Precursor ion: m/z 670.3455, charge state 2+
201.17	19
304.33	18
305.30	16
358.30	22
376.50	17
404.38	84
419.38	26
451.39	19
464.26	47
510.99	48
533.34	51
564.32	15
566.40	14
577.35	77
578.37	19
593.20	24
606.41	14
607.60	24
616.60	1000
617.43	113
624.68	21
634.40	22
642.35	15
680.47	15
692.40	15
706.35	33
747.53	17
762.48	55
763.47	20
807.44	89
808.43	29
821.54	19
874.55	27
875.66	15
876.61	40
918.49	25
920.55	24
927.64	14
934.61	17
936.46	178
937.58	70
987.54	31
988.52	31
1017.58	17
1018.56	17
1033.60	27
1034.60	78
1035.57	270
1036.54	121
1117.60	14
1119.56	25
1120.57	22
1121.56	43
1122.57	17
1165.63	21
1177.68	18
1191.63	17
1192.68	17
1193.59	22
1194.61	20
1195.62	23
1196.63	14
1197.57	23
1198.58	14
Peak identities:
* 464.26 = y(3) +C[+57.0215]ER
* 593.20 = y(4) +E
* 706.35 = y(5) +L
* 807.44 = y(6) +T
* 936.46 = y(7) +E
* 404.38 = b(1) +[+304.2054]-V
* 533.34 = b(2) +E
* 634.40 = b(3) +T
* 747.53 = b(4) +L
* 876.61 = b(5) +E
* 1165.63 = b(7) +C[+57.0215]E
* 918.49 = y(7)-H2O
* 616.60 = b(3)-H2O
* 617.43 = b(3)-H2O 13C
* 808.43 = y(6) 13C
* 937.58 = y(7) 13C
Possible peptides:
  [+304.2054]-VETLEC[+57.0215]ER	firm, 99%
Modifications: an iTRAQ 8-plex tag on the N-terminus and carbamidomethylation on C6
Calculated mass: 1338.6756 Da
Error: +0.6 ppm
Bond coverage: 6 of 7
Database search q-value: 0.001
Source protein: Nuclear mitotic apparatus protein 1 (Numa1, F1LW91)
Neutral mass: 1338.676 Da
Order not fixed by the main ion series: C6-E7

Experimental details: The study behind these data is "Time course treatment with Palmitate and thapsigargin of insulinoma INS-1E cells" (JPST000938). organism=Rattus rattus. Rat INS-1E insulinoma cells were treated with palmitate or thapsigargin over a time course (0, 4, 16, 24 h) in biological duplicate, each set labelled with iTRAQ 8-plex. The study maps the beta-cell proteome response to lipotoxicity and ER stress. Experimental condition: material: INS-1E insulinoma cells; strain: INS-1E. Enzyme used for proteolysis: trypsin. MS/MS on LTQ Orbitrap Velos, fragmentation by CID. Fragment m/z values are accurate only to about 0.5.